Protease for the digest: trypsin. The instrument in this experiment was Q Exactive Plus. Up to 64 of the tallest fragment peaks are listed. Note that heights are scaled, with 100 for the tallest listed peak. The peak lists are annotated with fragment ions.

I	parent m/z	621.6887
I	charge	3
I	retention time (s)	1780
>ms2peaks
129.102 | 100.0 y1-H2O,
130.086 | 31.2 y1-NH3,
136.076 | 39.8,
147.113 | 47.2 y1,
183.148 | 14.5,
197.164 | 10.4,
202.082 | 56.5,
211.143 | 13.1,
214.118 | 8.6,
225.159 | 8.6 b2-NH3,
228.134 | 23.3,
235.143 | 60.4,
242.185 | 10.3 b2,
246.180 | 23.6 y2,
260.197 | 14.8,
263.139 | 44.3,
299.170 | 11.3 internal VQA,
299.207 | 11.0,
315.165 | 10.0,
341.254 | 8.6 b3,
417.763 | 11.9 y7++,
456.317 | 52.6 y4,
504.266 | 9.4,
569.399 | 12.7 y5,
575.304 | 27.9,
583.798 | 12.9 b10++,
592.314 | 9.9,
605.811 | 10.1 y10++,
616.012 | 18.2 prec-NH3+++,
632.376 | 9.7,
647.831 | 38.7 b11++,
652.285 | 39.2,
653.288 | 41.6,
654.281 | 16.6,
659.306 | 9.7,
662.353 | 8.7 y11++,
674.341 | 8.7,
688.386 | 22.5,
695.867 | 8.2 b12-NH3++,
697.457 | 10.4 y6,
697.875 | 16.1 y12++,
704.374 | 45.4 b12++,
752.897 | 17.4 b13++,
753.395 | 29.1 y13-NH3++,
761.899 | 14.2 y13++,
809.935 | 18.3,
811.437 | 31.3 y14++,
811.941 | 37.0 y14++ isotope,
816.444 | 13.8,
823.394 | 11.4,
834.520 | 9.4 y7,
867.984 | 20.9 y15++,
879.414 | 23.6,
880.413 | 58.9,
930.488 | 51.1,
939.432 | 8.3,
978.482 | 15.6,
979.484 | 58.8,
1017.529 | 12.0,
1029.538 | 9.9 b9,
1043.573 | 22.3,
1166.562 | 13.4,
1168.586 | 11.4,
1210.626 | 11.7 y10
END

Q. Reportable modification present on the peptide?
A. Yes. To report: carbamidomethylation on C7.

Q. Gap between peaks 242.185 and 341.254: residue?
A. The interval measures 99.069 and matches valine (V), residue mass 99.068.

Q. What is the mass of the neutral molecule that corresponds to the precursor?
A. Mass (neutral) 1862.044 Da, computed as (m/z − 1.00728) × 3.

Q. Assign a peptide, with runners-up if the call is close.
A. KLVQALC(cam)SEHQIPLVK
Assignment confidence: 0.99

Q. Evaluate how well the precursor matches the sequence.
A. Computed m/z 621.6889, giving -0.3 ppm error.

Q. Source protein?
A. 40S ribosomal protein S12 (NEZAVI_LOCUS2853, A0A9P0H1W6), residues 62 to 77; the same sequence is also encoded elsewhere (other genes: 1).